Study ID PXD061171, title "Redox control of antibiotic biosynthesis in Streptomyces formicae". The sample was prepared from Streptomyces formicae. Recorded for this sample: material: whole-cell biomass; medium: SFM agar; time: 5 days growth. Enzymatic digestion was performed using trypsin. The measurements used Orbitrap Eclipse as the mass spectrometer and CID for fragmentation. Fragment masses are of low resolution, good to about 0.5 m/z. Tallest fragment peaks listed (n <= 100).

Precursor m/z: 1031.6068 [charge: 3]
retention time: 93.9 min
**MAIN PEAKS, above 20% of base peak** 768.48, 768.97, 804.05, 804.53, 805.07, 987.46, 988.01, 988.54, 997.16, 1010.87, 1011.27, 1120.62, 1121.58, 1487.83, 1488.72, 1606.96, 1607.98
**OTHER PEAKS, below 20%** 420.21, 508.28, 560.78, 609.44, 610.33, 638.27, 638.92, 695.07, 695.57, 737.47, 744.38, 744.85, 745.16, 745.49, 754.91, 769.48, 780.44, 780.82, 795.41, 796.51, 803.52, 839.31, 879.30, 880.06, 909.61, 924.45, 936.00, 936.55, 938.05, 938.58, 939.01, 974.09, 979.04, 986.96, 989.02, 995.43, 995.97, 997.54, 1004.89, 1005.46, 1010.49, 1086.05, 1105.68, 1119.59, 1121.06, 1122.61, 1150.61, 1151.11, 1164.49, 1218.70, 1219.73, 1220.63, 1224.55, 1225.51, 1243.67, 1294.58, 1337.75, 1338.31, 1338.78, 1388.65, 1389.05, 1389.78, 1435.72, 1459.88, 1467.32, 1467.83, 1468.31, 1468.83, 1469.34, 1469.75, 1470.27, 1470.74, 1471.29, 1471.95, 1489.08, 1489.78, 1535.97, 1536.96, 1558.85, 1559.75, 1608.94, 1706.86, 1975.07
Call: [TMTpro]-NGK[TMTpro]PVLGLFAPGNVPVEWTGK[TMTpro]
Posterior probability: 0.99
Elemental formula: C126[13C]21H233N29[15N]6O36 | Theoretical neutral mass: 3091.8004 Da | Precursor error: -0.6 ppm | Matched intensity: 28% | Bond coverage: 10 of 20 | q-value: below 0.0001 | Protein match: Alkaline phosphatase (KY5_4199c, A0A291QCJ4) | Protein's organism: Streptomyces formicae
Annotated peaks:
508.28 → y2
560.78 → y7^2
609.44 → y3
744.38 → y11^2
768.48 → b9^2
795.41 → y4
796.51 → y4 M+1
803.52 → b10^2
924.45 → y5
938.05 → b13^2
938.58 → y15^2
987.46 → b14^2
1120.62 → y7
1219.73 → y8
1337.75 → y20^2
1470.74 → y11-NH3
1487.83 → y11
1488.72 → y11 M+1
1558.85 → y12
1559.75 → y12 M+1